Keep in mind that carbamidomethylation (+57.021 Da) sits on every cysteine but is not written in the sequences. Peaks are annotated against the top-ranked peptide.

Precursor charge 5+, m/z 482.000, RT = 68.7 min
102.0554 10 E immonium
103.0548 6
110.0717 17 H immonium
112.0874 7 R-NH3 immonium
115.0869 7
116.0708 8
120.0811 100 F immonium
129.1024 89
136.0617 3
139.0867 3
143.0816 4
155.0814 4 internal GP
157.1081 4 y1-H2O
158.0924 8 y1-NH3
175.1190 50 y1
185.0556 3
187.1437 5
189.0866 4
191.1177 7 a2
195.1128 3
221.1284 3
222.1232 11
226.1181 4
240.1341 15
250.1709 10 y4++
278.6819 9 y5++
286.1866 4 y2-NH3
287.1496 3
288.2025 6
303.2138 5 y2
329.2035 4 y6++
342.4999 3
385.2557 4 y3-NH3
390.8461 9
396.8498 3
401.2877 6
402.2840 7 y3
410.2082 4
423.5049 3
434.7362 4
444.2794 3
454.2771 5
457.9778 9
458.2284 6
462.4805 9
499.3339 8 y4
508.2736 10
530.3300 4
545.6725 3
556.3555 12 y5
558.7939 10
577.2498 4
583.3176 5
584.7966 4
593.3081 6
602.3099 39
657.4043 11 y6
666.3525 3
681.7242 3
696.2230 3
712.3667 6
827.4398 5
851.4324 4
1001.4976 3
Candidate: FAS(ph)DDEHDEHDENGATGPVKR, probability 90%
Monoisotopic mass: 2404.9557 Da
Intensity explained: 44%
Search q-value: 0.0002
Organism: Homo sapiens
Observed mass: 2404.964 Da
Order taken from the database: F1-A15

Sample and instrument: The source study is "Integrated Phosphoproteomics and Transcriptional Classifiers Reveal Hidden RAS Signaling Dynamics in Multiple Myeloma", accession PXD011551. The sample was obtained from Homo sapiens. Protease: trypsin. Precursors were fragmented using HCD; instrument: Q Exactive Plus.